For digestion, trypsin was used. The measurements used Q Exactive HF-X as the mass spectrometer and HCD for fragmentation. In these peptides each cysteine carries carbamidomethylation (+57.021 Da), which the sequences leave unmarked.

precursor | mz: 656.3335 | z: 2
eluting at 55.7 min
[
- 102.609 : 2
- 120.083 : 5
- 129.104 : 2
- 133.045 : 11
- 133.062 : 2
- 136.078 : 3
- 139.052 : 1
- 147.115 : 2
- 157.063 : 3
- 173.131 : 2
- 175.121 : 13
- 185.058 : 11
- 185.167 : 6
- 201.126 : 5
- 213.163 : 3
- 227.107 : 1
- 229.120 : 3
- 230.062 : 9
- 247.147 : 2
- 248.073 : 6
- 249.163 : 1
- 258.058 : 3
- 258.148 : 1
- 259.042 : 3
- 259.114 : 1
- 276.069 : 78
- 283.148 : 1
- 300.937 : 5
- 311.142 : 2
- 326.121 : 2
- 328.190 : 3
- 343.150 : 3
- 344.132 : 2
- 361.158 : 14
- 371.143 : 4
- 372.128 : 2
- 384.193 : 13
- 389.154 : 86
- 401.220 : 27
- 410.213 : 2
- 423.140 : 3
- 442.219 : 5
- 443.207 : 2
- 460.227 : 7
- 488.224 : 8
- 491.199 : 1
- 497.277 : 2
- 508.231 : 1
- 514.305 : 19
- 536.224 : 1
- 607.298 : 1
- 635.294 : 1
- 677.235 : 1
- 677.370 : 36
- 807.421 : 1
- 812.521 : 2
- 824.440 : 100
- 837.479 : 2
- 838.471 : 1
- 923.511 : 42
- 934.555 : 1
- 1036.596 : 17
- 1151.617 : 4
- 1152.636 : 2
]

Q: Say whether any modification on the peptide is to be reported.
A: Negative.

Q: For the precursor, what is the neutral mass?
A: M = (m/z − 1.00728) × 2 = 1310.652 Da.

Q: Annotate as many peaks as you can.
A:
* 175.121 = y1
* 401.220 = y3
* 514.305 = y4
* 677.370 = y5
* 824.440 = y6
* 923.511 = y7
* 1036.596 = y8
* 1151.617 = y9
* 276.069 = b2
* 389.154 = b3
* 488.224 = b4
* 635.294 = b5
* 384.193 = y3-NH3
* 497.277 = y4-NH3
* 807.421 = y6-NH3
* 258.058 = b2-H2O
* 371.143 = b3-H2O
* 133.045 = a1
* 248.073 = a2
* 361.158 = a3
* 460.227 = a4
* 607.298 = a5
* 185.167 = internal-LV-CO
* 201.126 = internal-DL-CO
* 213.163 = internal-LV
* 227.107 = internal-PE
* 229.120 = internal-DL
* 247.147 = internal-VF
* 283.148 = internal-FY-CO
* 311.142 = internal-FY
* 328.190 = internal-DLV
* 410.213 = internal-VFY
* 120.083 = F immonium
* 136.078 = Y immonium

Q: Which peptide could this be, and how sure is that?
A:
- CDLVFYLPER	high, 99%

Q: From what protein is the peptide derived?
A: Adhesin domain-containing protein (CKN69_00425, A0A7Z8G5Q1, Carnobacterium divergens), residues 333 to 342; the same sequence is also encoded elsewhere (other genes: 1).

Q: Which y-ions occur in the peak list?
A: y1, y3, y4, y5, y6, y7, y8 and y9.